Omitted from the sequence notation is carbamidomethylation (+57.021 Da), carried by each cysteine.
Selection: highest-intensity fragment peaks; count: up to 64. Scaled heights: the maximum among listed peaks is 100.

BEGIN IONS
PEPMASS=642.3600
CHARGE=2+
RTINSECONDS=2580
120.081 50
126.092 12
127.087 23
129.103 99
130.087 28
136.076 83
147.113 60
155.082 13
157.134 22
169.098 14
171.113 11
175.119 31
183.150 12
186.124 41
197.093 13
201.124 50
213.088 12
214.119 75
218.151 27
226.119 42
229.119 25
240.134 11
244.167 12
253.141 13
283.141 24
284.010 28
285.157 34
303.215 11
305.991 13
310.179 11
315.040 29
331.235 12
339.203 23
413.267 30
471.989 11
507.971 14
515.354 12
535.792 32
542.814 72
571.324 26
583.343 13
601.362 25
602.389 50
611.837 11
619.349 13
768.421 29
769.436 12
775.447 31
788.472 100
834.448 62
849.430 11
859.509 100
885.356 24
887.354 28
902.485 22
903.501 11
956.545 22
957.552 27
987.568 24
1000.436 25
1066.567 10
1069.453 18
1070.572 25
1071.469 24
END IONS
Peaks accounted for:
- 129.10: y1-H2O
- 130.09: y1-NH3
- 147.11: y1
- 201.12: y2-NH3
- 218.15: y2
- 226.12: internal AGP
- 283.14: internal GPQ
- 331.24: y3
- 515.35: y5
- 542.81: y10^2
- 571.32: y11^2
- 602.39: y6
- 788.47: y7
- 859.51: y8
- 987.57: y9
- 1066.57: b11
Possible peptides:
1. AAGPQAWSALLAK (almost certain, 99%)
Theoretical neutral mass: 1282.7034 Da
Stretches of unproven order: A9-L10

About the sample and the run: Species sampled: Homo sapiens. Fragmentation: HCD.